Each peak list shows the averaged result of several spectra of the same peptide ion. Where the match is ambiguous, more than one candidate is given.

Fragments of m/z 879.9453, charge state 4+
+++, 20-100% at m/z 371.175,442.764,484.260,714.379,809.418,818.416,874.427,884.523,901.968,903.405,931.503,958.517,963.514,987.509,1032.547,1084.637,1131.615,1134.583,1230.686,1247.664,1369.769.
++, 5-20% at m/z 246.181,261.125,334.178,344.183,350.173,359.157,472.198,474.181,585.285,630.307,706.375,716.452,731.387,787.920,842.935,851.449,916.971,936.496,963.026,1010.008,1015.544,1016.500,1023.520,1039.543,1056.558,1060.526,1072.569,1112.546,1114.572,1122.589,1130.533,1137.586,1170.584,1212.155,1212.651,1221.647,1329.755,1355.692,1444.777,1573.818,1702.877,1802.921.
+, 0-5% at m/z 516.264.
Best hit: TEITANSADIN[Deamidated]LEDLITQEDVVVTLSHQGYVK
Probability: 0.99
Matched intensity: 37%
Cleavages seen: 19 of 31
Source protein: DNA gyrase subunit A (gyrA, P0AES4)
Order not fixed by the main ion series: T1-I3, T4-A5, S7-D9, N11-E13, D14-L15, H27-Y30, V31-K32
Ion assignments: 246.181: y2 | 731.387: y6 | 818.416: y7 | 931.503: y8 | 1032.547: y9 | 1131.615: y10 | 1230.686: y11 | 1329.755: y12 | 1444.777: y13 | 1573.818: y14 | 851.449: y15²⁺ | 1802.921: y16 | 901.968: y16²⁺ | 958.517: y17²⁺ | 1072.569: y19²⁺ | 344.183: b3 | 516.264: b5 | 630.307: b6 | 903.405: b9 | 1016.500: b10 | 1114.572: y10-NH3 | 1212.651: y11-H2O | 842.935: y15-NH3²⁺ | 359.157: internal TQE | 472.198: internal QEDV | 474.181: internal TQED

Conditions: The sample comes from Escherichia coli. MS/MS fragmentation: HCD.